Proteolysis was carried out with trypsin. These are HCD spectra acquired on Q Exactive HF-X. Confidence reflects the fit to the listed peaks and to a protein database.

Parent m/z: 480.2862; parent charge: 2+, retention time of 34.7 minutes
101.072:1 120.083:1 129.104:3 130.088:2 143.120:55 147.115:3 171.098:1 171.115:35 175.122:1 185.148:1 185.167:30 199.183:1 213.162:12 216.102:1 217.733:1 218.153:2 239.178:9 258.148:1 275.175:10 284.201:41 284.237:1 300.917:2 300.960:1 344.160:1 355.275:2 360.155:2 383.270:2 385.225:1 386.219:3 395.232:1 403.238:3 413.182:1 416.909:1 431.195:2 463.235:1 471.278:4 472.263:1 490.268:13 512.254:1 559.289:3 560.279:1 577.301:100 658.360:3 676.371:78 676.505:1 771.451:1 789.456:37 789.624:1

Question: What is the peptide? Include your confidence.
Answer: GLLVSSQGAK
Est. probability: 0.99

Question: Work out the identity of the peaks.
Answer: imm(Q) at 101.072; y1-H2O at 129.104; y1-NH3 at 130.088; a2 at 143.120; y1 at 147.115; b2 at 171.115; int. LV-CO at 185.167; int. LV at 213.162; int. SQ at 216.102; y2 at 218.153; y3-NH3 at 258.148; y3 at 275.175; b3 at 284.201; int. SQGA at 344.160; a4 at 355.275; int. SSQG at 360.155; b4 at 383.270; y4-H2O at 385.225; y8 2+ at 395.232; y4 at 403.238; precursor-H2O 2+ at 471.278; y5 at 490.268; y6-H2O at 559.289; y6-NH3 at 560.279; y6 at 577.301; y7-H2O at 658.360; y7 at 676.371; y8-H2O at 771.451; y8 at 789.456